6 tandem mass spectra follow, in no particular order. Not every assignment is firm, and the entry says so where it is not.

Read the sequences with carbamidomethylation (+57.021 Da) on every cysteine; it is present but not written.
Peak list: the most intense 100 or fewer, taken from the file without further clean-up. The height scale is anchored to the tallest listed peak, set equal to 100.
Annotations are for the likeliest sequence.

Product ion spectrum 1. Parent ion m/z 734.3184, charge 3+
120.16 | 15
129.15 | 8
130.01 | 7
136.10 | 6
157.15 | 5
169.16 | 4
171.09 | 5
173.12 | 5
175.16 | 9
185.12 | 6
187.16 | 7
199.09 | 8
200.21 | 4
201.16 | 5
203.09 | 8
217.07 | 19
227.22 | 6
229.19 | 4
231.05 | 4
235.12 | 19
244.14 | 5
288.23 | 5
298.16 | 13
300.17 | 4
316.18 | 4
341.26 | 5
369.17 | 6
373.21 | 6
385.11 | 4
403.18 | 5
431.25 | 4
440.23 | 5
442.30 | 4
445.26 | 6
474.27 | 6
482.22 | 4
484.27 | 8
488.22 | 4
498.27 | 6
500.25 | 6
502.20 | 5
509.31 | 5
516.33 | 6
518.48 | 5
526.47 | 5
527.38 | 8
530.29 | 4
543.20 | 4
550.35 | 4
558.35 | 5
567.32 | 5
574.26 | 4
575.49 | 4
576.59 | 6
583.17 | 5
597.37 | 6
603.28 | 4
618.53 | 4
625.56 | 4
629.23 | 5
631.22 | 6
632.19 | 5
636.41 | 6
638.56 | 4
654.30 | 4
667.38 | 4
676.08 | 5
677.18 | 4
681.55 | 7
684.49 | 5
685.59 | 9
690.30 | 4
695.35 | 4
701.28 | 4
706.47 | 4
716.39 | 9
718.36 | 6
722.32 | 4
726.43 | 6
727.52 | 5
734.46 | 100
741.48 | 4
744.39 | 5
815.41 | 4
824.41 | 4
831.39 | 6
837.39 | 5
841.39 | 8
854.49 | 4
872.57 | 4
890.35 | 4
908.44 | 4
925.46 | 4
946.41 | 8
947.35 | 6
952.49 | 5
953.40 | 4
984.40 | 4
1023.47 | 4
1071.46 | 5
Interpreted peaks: 120.16 y1, 175.16 a2, 185.12 b2-18, 203.09 b2, 235.12 y2, 288.23 a3, 298.16 b3-18, 316.18 b3, 373.21 b4, 431.25 y4, 484.27 b5-18, 500.25 y5-98, 502.20 b5, 530.29 b10^2+, 603.28 b6, 690.30 a7, 718.36 b7, 726.43 y6, 831.39 b8, 841.39 y7, 946.41 b9, 947.35 b9 13C, 1071.46 y9
Peptide matches:
  DSLGETDIDIATEDKS[Phospho]PVDT (fairly high, 90%)
  DSLGETDIDIAT[Phospho]EDKSPVDT (very low, 5%)

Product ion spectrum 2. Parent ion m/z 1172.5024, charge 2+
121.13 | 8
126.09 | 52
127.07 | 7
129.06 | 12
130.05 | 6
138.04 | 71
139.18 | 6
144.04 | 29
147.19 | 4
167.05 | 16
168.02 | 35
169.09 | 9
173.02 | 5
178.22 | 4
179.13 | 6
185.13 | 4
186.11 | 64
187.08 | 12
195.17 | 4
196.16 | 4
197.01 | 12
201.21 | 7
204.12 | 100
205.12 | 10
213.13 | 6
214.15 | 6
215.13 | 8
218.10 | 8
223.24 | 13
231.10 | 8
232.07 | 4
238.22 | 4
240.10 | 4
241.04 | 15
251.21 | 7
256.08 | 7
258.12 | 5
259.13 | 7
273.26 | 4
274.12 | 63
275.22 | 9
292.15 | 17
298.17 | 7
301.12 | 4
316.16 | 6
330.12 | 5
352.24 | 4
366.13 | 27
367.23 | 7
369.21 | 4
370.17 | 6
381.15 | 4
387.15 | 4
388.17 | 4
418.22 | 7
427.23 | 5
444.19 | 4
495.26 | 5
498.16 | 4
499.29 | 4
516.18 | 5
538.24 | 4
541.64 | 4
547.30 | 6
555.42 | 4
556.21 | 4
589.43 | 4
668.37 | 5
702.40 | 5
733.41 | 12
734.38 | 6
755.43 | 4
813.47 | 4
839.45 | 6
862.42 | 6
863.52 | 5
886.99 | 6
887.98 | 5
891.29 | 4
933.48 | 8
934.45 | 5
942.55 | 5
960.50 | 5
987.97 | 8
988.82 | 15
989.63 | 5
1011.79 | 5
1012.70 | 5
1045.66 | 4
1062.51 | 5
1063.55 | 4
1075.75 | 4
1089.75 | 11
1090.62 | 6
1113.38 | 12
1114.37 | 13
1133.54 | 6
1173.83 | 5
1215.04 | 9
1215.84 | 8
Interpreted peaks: -
Peptide matches: no confident match

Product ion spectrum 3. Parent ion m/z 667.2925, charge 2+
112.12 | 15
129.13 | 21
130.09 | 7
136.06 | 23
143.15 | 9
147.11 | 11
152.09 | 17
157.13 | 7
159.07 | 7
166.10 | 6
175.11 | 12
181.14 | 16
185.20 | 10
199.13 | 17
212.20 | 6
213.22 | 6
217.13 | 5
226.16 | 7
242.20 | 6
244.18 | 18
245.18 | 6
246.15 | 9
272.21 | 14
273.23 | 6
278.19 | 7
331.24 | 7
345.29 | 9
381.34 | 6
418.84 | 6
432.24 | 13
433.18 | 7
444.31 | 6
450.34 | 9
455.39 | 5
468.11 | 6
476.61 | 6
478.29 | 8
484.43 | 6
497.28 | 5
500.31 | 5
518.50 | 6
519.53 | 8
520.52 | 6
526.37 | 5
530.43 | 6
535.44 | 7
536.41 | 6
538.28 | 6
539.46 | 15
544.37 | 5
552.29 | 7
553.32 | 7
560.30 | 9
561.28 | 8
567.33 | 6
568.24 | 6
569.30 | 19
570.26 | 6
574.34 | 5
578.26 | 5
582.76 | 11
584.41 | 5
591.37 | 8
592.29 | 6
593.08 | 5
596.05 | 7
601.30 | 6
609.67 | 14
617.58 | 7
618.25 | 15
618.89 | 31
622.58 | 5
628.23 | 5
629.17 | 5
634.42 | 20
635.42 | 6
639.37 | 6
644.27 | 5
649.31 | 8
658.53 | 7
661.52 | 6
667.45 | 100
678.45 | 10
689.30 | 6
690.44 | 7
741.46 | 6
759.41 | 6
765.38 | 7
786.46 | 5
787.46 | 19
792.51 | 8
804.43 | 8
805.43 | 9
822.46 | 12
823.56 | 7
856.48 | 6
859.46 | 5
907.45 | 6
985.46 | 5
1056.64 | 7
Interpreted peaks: 157.13 y1-18, 159.07 b2, 175.11 y1, 212.20 b3-18, 246.15 y2, 345.29 y3, 444.31 y4, 539.46 y11-98^2+, 569.30 b6, 570.26 b6 13C, 574.34 y5-17, 591.37 y5, 618.25 p-98^2+, 658.53 p-18^2+, 678.45 y6, 765.38 y7, 822.46 y8, 823.56 y8 13C
Peptide matches:
  ASAS[Phospho]DGSSFVVAR (fairly high, 90%)
  AS[Phospho]ASDGSSFVVAR (very low, 5%)

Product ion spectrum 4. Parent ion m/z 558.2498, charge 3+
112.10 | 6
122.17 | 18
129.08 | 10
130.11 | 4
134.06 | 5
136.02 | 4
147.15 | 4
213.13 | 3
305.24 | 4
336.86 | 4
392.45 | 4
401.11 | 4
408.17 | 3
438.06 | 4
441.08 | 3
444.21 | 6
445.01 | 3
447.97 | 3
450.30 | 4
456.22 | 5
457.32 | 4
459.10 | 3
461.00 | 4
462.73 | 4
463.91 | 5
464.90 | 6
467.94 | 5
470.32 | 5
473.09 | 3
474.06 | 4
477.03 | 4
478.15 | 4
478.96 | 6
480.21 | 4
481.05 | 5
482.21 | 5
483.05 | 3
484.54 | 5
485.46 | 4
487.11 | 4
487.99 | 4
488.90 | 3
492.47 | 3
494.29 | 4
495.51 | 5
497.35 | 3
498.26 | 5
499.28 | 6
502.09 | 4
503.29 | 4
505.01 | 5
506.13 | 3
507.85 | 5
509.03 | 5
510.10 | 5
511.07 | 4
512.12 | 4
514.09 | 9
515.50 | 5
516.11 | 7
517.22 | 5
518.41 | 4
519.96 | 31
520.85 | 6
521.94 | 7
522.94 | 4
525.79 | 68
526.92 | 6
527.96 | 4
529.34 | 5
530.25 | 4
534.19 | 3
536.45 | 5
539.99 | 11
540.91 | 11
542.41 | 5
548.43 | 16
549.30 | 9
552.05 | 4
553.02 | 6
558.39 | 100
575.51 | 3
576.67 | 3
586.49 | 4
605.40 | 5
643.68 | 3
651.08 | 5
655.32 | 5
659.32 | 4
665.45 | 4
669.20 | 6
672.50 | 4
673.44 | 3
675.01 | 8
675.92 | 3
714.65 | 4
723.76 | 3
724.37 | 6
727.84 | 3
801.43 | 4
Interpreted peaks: 129.08 y1-18, 147.15 y1, 478.96 b8-18^2+, 499.28 b4-17, 516.11 b4, 525.79 p-98^3+
Peptide matches:
  KEEEEEEASKVAS[Phospho]K (low, 60%)
  KEEEEEEAS[Phospho]KVASK (low, 40%)

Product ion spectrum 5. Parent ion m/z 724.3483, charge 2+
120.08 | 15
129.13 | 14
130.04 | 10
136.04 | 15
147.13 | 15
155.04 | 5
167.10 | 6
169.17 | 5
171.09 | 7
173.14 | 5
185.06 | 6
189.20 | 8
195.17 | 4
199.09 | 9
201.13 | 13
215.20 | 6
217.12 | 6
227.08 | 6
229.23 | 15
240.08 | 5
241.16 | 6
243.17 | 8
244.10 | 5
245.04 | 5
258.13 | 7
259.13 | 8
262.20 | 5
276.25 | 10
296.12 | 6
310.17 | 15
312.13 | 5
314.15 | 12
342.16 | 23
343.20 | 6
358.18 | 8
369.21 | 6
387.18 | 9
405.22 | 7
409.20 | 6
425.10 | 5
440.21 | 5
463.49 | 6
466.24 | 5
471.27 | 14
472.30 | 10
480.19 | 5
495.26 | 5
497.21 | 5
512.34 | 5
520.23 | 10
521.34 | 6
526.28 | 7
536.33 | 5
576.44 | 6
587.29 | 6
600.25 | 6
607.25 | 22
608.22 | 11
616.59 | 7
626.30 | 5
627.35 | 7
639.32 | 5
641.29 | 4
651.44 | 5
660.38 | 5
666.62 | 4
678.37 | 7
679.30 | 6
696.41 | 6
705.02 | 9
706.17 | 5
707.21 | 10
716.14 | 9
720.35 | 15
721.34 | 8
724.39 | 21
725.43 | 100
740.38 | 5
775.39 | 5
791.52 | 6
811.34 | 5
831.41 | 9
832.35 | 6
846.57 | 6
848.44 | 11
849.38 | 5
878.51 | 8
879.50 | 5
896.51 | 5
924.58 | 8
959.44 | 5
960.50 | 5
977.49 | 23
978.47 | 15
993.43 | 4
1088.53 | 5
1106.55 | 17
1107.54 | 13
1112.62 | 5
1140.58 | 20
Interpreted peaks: 129.13 y1-18, 136.04 imm. Y, 147.13 y1, 201.13 a2, 229.23 b2, 310.17 y2, 314.15 a3, 342.16 b3, 607.25 y5, 608.22 y5 13C, 660.38 y6-18, 678.37 y6, 775.39 y7-17, 1106.55 y9, 1107.54 y9 13C
Peptide matches:
  IDLAY[Phospho]NAPLSYK (fairly high, 90%)
  IDLAYNAPLS[Phospho]YK (very low, 10%)

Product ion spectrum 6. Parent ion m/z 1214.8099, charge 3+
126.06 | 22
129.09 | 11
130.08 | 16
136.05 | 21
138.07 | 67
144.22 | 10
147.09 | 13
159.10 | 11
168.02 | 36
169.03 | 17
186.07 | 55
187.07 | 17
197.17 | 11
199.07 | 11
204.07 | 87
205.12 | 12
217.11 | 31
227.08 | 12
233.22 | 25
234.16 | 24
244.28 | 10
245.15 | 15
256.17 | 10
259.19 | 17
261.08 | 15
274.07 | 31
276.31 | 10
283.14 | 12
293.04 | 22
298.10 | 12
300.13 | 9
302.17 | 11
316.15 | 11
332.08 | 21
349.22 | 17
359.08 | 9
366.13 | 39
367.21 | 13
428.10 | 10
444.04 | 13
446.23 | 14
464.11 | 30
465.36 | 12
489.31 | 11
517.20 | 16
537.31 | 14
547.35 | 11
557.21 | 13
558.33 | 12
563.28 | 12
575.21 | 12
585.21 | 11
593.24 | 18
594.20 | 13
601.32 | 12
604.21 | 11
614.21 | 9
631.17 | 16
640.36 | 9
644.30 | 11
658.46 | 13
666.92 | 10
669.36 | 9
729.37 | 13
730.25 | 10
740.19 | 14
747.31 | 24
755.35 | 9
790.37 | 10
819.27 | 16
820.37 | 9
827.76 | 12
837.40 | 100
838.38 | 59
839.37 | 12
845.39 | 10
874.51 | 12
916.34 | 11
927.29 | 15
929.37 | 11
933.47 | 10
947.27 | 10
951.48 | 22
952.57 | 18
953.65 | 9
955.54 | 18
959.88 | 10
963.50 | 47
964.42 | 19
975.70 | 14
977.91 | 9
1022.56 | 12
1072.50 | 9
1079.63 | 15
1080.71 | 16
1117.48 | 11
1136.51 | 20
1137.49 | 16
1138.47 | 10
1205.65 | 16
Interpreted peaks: 129.09 y1-18, 130.08 y1-17, 136.05 imm. Y, 147.09 y1, 159.10 imm. W, 168.02 b2-18, 186.07 b2, 217.11 y2-17, 234.16 y2, 283.14 b3, 349.22 y3, 446.23 b4, 464.11 y4, 517.20 b5, 575.21 y5-18, 593.24 y5, 729.37 b7-18, 747.31 b7, 837.40 y7, 838.38 y7 13C, 933.47 b8 or y8-18, 951.48 y8, 963.50 y19^2+, 1022.56 y9, 1117.48 b10-18, 1136.51 y11, 1137.49 y11 13C
Peptide matches:
  GQPYATEWSDDES[Phospho]GNPFGGSETNGGANPFEDDSK (medium, 65%)
  GQPYATEWS[Phospho]DDESGNPFGGSETNGGANPFEDDSK (very low, 15%)
  GQPYATEWSDDESGNPFGGSET[Phospho]NGGANPFEDDSK (very low, 10%)
  GQPYATEWSDDESGNPFGGS[Phospho]ETNGGANPFEDDSK (very low, 5%)

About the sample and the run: The origin of the sample is Homo sapiens. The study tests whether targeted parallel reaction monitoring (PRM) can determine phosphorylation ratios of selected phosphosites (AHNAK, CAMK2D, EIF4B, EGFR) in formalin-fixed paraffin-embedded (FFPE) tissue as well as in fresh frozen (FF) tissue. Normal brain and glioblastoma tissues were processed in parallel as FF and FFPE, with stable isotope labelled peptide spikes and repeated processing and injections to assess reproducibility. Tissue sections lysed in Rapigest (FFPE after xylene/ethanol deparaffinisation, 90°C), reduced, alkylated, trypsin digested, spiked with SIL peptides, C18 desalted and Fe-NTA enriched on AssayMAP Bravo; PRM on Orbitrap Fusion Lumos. MS used: Orbitrap Fusion Lumos. Expect fragment mass errors of up to 0.5 m/z.